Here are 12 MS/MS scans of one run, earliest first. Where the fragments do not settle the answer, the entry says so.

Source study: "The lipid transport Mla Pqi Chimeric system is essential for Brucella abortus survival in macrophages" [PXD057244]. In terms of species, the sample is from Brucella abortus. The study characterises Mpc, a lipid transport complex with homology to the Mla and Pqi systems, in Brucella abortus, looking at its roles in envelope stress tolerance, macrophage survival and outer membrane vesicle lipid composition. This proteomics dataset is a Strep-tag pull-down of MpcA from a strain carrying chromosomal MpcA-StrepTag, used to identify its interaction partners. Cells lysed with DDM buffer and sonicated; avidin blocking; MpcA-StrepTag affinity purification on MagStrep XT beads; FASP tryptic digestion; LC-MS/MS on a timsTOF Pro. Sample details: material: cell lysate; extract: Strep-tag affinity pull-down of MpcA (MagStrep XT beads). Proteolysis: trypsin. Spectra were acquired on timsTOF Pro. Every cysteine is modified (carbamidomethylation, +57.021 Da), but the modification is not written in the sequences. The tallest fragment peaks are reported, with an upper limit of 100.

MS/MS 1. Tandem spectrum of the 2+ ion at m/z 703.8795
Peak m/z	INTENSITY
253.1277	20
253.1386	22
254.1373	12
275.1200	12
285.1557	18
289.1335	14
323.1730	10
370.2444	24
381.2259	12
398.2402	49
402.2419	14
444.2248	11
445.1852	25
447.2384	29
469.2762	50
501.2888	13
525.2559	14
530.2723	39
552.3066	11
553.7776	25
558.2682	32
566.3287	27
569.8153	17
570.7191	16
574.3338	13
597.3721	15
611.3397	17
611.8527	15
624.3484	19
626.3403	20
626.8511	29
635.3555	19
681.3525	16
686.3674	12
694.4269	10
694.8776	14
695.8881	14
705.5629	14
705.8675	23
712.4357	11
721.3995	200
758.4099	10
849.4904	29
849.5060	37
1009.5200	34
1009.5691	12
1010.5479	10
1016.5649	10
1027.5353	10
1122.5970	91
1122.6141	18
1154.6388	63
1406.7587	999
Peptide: NLGLM(ox)M(ox)REGLLK
Chance of being right: 30%
Annotation: b3+ (285.16), a4+ (370.24), b4+ (398.24), precursor-H2O++ (694.88), y8+ (1009.52), y9+ (1122.60), precursor+ (1406.76)

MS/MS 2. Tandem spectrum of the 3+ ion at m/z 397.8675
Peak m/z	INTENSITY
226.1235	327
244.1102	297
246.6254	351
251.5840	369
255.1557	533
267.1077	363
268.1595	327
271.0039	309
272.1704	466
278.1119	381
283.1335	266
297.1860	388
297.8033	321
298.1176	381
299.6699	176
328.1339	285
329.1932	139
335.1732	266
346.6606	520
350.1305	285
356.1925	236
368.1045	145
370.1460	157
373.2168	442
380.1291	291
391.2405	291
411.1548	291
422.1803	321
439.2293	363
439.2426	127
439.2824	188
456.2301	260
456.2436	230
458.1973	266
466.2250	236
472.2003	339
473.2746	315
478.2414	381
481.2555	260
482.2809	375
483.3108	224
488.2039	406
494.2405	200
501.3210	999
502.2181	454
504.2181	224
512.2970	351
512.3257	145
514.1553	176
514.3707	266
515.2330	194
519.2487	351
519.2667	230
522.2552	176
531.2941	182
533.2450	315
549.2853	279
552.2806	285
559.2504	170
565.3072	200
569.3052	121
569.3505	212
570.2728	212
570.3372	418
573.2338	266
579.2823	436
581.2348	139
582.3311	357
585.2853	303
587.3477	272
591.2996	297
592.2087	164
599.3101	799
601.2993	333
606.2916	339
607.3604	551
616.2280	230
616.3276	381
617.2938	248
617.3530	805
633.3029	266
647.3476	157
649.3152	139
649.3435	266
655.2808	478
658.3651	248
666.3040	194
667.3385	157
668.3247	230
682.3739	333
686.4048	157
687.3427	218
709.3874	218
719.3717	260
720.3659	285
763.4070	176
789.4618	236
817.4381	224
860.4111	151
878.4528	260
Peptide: WQNFDKTPR
Chance of being right: 80%
Annotation: y2+ (272.17), b2-NH3+ (298.12), y5-H2O++ (299.67), y3-NH3+ (356.19), y3+ (373.22), y7++ (439.23), y5-NH3+ (599.31), y6+ (763.41)

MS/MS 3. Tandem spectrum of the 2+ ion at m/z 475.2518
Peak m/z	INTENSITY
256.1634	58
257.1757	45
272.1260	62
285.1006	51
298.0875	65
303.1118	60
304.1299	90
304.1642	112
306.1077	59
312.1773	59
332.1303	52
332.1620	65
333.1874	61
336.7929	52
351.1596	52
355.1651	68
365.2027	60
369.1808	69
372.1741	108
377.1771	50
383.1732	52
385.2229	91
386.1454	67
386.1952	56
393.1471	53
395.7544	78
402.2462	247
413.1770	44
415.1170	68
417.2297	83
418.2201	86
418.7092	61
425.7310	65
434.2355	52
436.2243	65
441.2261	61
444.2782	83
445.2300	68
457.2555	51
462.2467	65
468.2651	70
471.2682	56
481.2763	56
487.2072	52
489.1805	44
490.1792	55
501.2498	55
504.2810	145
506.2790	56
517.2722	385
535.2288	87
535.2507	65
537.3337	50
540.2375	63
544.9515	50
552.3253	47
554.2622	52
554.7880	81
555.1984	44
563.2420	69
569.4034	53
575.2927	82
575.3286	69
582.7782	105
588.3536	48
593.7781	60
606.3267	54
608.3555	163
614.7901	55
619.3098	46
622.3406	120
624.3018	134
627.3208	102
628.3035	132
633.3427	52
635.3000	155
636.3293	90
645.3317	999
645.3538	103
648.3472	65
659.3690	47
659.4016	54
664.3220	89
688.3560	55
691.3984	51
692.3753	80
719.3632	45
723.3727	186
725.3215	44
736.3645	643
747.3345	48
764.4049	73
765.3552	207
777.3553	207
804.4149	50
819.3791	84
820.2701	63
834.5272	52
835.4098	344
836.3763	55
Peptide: none found

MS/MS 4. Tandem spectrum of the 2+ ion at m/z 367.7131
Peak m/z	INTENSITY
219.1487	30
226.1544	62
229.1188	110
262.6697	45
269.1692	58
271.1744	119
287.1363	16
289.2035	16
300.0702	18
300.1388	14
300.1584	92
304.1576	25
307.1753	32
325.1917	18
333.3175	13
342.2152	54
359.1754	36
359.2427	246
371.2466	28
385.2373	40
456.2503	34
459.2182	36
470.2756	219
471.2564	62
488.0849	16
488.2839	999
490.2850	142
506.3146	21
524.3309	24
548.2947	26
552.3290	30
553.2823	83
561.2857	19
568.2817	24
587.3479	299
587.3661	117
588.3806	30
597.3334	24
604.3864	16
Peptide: no peptide assigned

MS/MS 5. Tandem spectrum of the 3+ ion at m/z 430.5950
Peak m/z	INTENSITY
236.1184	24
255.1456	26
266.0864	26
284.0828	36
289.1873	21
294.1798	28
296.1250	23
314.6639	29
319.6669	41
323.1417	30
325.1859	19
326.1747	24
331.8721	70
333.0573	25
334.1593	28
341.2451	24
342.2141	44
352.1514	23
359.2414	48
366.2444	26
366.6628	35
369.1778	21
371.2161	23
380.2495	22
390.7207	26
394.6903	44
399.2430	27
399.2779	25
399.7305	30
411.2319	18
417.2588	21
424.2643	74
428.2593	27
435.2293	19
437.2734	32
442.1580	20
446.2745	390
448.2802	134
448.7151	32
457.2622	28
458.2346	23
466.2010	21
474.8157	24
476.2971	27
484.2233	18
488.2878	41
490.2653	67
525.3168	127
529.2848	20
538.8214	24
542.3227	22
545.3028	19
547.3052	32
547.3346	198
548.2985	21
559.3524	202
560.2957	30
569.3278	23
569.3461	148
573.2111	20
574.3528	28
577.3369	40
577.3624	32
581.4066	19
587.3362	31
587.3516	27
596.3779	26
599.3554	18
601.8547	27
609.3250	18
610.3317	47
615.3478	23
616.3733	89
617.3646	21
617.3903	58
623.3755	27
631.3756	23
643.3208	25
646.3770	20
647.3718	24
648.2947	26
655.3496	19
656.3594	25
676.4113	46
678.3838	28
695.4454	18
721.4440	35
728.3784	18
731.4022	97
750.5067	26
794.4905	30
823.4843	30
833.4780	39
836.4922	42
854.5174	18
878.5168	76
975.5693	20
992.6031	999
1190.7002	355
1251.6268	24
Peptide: VPTPVARPTVPR
Chance of being right: 60%
Annotation: y2-NH3+ (255.15), y8++ (448.28), b5-H2O+ (476.30), y9-NH3++ (488.29), y10-NH3++ (538.82), y10++ (547.33), y5+ (569.35), y11-NH3++ (587.34), b7+ (721.44), y8-NH3+ (878.52), y9-NH3+ (975.57), y9+ (992.60), y11+ (1190.70)

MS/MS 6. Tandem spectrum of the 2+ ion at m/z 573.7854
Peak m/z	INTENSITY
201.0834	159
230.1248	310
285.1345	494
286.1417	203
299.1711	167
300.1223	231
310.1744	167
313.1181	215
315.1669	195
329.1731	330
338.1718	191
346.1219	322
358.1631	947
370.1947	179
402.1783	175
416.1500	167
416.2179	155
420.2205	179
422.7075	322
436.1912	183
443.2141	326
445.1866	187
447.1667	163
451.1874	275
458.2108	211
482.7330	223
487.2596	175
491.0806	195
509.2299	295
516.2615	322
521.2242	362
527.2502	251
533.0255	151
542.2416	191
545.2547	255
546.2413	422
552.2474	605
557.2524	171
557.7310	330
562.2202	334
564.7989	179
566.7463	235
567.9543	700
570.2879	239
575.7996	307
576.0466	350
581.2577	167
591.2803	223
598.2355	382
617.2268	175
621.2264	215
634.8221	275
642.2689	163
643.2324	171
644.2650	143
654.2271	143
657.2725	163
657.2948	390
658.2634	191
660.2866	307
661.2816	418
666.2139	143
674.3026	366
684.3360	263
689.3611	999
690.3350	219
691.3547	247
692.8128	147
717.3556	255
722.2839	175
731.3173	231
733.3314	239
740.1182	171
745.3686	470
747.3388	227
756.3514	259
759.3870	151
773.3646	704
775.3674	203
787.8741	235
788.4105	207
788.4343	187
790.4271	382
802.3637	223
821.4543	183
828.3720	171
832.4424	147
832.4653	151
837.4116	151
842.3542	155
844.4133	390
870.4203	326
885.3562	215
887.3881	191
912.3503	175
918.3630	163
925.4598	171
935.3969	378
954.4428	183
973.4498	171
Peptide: no peptide assigned

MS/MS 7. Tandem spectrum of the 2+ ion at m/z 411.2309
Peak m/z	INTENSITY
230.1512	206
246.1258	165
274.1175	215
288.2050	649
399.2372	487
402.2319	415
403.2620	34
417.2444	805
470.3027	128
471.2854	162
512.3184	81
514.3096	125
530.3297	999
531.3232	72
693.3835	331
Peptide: no peptide assigned

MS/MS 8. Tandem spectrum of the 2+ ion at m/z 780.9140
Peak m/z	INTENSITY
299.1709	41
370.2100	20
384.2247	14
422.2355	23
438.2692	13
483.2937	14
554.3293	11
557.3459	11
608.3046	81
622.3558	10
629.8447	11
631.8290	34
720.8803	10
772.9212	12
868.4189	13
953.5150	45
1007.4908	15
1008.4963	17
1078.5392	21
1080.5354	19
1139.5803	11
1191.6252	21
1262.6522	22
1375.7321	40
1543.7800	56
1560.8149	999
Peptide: no peptide assigned

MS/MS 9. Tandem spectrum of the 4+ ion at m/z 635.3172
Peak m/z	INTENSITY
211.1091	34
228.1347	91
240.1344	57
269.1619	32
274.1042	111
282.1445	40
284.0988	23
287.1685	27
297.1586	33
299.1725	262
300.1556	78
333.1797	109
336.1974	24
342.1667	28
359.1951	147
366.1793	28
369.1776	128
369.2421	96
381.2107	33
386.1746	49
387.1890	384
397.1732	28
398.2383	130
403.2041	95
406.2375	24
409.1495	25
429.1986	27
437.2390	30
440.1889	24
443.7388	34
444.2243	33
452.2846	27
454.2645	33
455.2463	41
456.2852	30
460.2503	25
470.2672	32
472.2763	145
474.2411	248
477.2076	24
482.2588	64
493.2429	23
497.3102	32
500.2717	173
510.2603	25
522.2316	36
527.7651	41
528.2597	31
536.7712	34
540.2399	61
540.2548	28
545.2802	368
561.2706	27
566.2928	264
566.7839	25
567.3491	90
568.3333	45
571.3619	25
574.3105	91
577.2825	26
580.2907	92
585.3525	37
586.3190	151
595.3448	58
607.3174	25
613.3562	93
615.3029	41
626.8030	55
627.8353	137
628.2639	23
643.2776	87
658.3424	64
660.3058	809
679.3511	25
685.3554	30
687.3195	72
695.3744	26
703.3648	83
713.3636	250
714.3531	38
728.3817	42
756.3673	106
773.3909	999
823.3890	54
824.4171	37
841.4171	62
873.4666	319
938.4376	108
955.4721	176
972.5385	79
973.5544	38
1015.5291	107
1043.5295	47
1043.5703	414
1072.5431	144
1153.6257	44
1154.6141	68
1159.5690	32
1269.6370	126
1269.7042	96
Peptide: unknown
Several fragments fit a peptide of similar m/z: VQAVVAELQGEK (2+), giving b2+ (228.13), b3+ (299.17), y3+ (333.18), b4+ (398.24), b5+ (497.31), y6+ (703.36), y8+ (873.47), y9+ (972.54), y10+ (1043.57)

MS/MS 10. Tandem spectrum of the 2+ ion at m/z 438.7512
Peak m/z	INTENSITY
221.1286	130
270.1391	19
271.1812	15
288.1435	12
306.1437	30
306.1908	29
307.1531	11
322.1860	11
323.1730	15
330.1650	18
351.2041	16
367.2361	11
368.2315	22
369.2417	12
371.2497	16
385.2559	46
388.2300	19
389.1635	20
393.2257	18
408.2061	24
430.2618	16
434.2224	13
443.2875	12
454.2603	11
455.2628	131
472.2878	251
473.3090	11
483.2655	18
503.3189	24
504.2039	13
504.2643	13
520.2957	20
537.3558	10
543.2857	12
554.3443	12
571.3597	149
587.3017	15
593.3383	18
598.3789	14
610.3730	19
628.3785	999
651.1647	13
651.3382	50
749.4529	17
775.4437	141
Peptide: unassigned

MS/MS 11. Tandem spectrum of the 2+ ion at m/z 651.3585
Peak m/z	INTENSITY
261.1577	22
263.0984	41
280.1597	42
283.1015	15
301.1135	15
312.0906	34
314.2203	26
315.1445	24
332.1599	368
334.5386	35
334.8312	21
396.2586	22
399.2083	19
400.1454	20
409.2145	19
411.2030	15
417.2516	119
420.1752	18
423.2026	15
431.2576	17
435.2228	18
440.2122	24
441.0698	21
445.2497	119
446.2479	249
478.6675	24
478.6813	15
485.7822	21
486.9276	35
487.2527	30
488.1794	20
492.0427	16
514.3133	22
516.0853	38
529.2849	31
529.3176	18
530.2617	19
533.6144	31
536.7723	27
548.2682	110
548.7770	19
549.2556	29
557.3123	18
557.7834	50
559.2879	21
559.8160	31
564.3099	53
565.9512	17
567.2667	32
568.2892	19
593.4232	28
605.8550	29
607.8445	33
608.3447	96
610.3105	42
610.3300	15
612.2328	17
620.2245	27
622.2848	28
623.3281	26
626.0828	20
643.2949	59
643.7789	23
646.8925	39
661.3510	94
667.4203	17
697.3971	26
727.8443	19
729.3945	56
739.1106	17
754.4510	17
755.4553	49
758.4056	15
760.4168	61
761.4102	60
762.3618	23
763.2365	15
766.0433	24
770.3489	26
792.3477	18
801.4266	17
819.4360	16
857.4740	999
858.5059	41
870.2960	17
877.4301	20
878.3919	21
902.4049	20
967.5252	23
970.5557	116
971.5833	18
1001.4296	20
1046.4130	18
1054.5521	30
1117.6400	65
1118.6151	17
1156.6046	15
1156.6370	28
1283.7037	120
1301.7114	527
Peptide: TGRELHRGFTK
Chance of being right: 40%
Annotation: y4-NH3+ (435.22), b8-H2O++ (445.25), b5+ (557.31), y5+ (608.34), y7+ (858.51), b9+ (1054.55), precursor+ (1301.71)

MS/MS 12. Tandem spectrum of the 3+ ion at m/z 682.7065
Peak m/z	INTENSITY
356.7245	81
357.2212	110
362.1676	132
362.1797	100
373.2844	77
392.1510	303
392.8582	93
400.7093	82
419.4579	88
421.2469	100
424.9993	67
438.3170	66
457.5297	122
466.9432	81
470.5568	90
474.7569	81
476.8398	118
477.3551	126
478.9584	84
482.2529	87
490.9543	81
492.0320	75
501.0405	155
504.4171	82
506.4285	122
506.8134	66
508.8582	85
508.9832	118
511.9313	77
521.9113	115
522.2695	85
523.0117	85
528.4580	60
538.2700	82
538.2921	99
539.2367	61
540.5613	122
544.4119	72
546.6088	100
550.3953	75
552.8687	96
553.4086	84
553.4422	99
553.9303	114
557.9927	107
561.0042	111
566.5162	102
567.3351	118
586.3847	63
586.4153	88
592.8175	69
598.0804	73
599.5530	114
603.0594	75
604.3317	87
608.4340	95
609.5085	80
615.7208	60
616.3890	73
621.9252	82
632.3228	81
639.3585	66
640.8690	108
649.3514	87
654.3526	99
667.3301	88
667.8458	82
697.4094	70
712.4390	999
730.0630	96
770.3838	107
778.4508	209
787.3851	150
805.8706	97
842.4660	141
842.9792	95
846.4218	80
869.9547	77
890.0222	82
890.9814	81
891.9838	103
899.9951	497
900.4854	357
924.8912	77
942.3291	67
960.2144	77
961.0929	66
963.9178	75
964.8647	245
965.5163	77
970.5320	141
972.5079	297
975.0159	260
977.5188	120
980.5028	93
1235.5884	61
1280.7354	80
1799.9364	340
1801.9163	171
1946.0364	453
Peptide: unidentified